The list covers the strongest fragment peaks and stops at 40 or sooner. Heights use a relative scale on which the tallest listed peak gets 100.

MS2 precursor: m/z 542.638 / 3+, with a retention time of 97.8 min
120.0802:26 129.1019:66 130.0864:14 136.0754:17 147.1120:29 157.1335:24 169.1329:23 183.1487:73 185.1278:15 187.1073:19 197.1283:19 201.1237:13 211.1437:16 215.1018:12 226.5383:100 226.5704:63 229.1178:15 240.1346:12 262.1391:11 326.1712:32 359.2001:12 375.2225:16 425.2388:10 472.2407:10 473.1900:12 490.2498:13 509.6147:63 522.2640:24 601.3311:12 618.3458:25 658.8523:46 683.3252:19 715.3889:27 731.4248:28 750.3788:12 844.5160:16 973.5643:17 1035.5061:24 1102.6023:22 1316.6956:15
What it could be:
1) VPIDVEEILKDLDK - 0.99
Modified residues: none
Molecular formula: C73H124N16O25
Monoisotopic mass: 1624.8924 Da
Bond coverage: 13 of 13
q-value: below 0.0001
Species: Fervidobacterium pennivorans
Order taken from the database: none
Ion assignments: y1 (147.11), y2 (262.14), y3 (375.22), y4 (490.25), y5 (618.35), y6 (731.42), y7 (844.52), y8 (973.56), y9 (1102.60), y10²⁺ (601.33), y11 (1316.70), y11²⁺ (658.85), y12²⁺ (715.39), y13³⁺ (509.61), b2 (197.13), b4 (425.24), y1-H2O (129.10), y1-NH3 (130.09), y4-H2O (472.24), a2 (169.13), int PID (326.17), int DVEE (473.19), int PIDVEE (683.33)
Apparently also in the isolation window: LAFEKGEVDIYSPR (3+, m/z 541.95): b2 (185.13), y3 (359.20), y4 (522.26), y6 (750.38), y9 (1035.51)

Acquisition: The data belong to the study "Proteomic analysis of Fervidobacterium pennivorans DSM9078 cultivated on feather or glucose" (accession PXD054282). The sample was obtained from Fervidobacterium pennivorans DSM 9078. Sample details: strain: DSM 9078; genome: CP003260. The sample was digested using trypsin. Data acquired on Orbitrap Exploris 480.